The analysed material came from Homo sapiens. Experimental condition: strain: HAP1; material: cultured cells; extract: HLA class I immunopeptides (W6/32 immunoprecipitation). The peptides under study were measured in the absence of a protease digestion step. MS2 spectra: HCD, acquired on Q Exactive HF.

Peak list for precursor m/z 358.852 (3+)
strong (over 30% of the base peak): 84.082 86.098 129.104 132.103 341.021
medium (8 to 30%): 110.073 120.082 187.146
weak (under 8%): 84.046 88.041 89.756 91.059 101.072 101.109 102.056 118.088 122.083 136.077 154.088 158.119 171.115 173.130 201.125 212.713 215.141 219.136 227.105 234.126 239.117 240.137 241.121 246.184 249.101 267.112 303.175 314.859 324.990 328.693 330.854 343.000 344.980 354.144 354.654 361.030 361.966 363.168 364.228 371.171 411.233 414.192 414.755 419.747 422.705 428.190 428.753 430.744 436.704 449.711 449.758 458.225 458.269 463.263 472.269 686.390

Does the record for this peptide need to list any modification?
No, nothing to report.

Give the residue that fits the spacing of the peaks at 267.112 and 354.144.
The interval measures 87.032 and matches serine (S), residue mass 87.032.

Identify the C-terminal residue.
Leucine or isoleucine, written L/I.

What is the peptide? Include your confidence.
HESKENFAL (90%)

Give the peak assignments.
y1 = 132.103; b2 = 267.112; b3 = 354.144; b6²⁺ = 363.168; b7²⁺ = 436.704; b2-H2O = 249.101; b6-NH3²⁺ = 354.654; b7-NH3²⁺ = 428.190; a2 = 239.117; imm. E-H2O = 84.046; imm. K-NH3 = 84.082; imm. L/I = 86.098; imm. K = 101.109; imm. E = 102.056; imm. H = 110.073; imm. F = 120.082